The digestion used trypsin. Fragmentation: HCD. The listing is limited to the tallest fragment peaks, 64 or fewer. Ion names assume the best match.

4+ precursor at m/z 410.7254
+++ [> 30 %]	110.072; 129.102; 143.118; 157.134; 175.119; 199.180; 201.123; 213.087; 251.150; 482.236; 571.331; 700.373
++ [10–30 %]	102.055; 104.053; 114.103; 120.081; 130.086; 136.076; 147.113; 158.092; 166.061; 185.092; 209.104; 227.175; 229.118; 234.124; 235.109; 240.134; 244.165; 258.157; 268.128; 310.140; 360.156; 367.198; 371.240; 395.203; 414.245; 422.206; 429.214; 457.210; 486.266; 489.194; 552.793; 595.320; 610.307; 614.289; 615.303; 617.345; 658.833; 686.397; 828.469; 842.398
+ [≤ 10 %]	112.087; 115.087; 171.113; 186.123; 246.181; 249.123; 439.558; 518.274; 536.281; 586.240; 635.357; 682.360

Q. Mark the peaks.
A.
147.113 → y1
244.165 → y2
571.331 → y5
700.373 → y6
828.469 → y7
552.793 → y9++
610.307 → y10++
658.833 → y11++
439.558 → y11+++
227.175 → b2
129.102 → y1-H2O
130.086 → y1-NH3
682.360 → y6-H2O
199.180 → a2
310.140 → int. PPD
360.156 → int. PDF
457.210 → int. PPDF
102.055 → imm(E)
112.087 → imm(R-NH3)
120.081 → imm(F)

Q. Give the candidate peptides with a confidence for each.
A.
  LLPPDFEKEGNRPK [confident]

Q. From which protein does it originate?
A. SH3 domain-containing kinase-binding protein 1 (SH3KBP1, Q96B97), residues 325 to 338.

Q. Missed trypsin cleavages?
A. 1, C-terminal to K8.

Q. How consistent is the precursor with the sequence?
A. Taking 410.7255 as the calculated m/z, the error equals -0.3 ppm.